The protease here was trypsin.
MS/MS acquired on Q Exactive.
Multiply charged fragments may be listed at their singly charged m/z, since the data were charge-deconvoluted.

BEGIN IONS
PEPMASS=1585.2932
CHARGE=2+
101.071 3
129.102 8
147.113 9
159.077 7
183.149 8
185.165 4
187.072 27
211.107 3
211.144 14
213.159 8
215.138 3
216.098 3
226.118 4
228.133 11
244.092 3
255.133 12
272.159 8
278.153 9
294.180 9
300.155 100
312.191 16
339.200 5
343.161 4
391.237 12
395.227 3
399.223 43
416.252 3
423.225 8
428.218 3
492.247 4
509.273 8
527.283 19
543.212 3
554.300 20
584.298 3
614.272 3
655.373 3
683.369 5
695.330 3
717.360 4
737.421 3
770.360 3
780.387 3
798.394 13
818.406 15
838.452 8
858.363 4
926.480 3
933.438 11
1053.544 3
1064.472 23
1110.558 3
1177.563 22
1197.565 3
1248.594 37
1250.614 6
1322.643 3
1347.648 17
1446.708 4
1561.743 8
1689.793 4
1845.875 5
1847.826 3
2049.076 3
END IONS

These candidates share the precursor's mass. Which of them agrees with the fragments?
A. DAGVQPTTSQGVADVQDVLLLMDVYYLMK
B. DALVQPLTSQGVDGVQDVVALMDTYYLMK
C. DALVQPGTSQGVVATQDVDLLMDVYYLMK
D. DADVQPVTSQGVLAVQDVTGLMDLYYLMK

It is B, DALVQPLTSQGVDGVQDVVALMDTYYLMK. Matched ions (b and y): 9 for A, 22 for B, 9 for C and 11 for D.

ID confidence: 99%
Ions assigned:
- 101.071: immonium Q
- 129.102: y1-H2O+
- 147.113: y1+
- 159.077: a2+
- 183.149: internal PL-CO
- 185.165: internal LV-CO
- 187.072: b2+
- 211.144: internal PL
- 213.159: internal LV
- 215.138: internal LT
- 216.098: internal SQ
- 226.118: internal QP
- 228.133: internal VQ
- 244.092: internal QD
- 272.159: a3+
- 278.153: y2+
- 294.180: internal PLT-H2O
- 300.155: b3+
- 312.191: internal PLT
- 339.200: internal QPL
- 343.161: internal VQD
- 391.237: y3+
- 399.223: b4+
- 509.273: b5-H2O+
- 527.283: b5+
- 554.300: y4+
- 584.298: internal PLTSQG
- 717.360: y5+
- 737.421: b7+
- 818.406: y6+
- 838.452: b8+
- 933.438: y7+
- 1053.544: b10+
- 1064.472: y8+
- 1110.558: b11+
- 1177.563: y9+
- 1248.594: y10+
- 1347.648: y11+
- 1446.708: y12+
- 1561.743: y13+
- 1689.793: y14+